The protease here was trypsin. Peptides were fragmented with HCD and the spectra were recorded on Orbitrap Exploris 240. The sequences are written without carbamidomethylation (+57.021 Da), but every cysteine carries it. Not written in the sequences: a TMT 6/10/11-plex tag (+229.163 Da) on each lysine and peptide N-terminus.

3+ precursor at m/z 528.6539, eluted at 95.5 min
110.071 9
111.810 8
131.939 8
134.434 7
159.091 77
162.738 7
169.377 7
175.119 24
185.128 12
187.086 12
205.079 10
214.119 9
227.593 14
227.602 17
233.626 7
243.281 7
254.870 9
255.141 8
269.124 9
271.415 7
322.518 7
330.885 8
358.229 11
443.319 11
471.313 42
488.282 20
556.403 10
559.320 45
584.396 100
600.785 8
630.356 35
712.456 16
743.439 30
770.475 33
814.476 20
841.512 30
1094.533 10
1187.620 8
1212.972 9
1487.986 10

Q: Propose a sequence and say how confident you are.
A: AGLLWALAAALER (99%)

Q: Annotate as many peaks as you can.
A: y(1) 175.119; y(4) 488.282; y(5) 559.320; y(6) 630.356; y(7) 743.439; y(8) 814.476; b(2) 358.229; b(3) 471.313; b(4) 584.396; b(5) 770.475; b(6) 841.512; a(3) 443.319; a(4) 556.403; AL internal 185.128; AAA internal 214.119; imm(W) 159.091

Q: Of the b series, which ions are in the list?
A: b2, b3, b4, b5 and b6.

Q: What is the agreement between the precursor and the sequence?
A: theoretical_mz=528.6539; error=0.0 ppm.

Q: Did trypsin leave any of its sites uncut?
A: Missed cleavages: none.

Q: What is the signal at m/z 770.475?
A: The signal at m/z 770.475 corresponds to b(5), namely the first 5 residues (AGLLW), charge 1+.